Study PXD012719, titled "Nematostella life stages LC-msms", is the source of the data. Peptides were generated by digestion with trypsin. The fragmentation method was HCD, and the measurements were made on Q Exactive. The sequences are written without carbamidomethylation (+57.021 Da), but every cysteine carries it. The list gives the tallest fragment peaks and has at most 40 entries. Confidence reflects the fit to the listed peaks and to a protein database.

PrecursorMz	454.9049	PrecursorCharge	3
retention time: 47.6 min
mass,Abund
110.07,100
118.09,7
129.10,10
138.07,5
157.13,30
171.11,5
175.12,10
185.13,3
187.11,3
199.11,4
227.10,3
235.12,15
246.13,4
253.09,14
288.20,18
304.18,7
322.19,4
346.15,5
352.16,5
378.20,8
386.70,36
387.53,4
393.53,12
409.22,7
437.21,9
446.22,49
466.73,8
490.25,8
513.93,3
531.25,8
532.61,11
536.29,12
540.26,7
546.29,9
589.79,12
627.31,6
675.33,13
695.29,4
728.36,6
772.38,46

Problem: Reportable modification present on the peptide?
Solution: Modifications to report: none.

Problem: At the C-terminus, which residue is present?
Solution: That is valine (V).

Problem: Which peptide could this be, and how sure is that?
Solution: AIHDVVTHKDEV (confidence 0.99)

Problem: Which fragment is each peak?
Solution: 118.09 [y1], 490.25 [y4], 627.31 [y5], 728.36 [y6], 589.79 [y10++], 393.53 [y10+++], 185.13 [b2], 322.19 [b3], 437.21 [b4], 536.29 [b5], 304.18 [b3-H2O], 157.13 [a2], 409.22 [a4], 352.16 [HDV internal], 110.07 [imm. H]